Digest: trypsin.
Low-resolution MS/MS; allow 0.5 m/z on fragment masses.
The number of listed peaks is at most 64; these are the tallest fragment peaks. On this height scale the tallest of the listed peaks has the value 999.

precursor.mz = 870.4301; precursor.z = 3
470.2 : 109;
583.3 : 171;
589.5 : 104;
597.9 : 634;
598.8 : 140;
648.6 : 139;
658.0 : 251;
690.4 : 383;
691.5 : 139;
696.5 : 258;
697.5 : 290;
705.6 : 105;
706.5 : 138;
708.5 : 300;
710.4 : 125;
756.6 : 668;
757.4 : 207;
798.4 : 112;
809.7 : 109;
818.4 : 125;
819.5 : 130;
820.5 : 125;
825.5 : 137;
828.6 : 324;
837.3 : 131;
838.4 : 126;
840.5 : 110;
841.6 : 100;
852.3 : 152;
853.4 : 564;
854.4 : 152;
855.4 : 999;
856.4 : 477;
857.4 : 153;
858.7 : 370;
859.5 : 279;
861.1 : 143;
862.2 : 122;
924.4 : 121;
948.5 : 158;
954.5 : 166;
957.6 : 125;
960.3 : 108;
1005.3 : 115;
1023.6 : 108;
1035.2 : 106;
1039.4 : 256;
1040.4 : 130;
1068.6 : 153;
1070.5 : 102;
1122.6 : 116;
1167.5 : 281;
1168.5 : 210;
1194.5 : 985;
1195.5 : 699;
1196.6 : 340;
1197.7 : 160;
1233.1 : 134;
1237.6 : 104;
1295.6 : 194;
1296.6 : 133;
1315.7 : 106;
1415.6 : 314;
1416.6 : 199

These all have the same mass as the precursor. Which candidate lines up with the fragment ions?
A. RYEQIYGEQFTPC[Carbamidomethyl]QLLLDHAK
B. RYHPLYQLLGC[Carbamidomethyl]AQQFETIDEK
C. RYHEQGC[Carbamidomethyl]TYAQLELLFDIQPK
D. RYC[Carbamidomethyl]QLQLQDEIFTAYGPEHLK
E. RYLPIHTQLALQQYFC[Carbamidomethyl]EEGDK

It's A: RYEQIYGEQFTPC[Carbamidomethyl]QLLLDHAK.

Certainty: 0.99
Labelled peaks:
470.2	y4
583.3	y5
597.9	y10^2
648.6	y11^2
658.0	b10^2
690.4	b5
691.5	b5 iso1
708.5	b11^2
756.6	b12^2
837.3	b13^2
853.4	b6
854.4	b6 iso1
948.5	b15-18^2
957.6	b15^2
1039.4	b8
1040.4	b8 iso1
1070.5	b17^2
1167.5	b9
1168.5	b9 iso1
1194.5	y10
1195.5	y10 iso1
1295.6	y11
1296.6	y11 iso1
1415.6	b11
1416.6	b11 iso1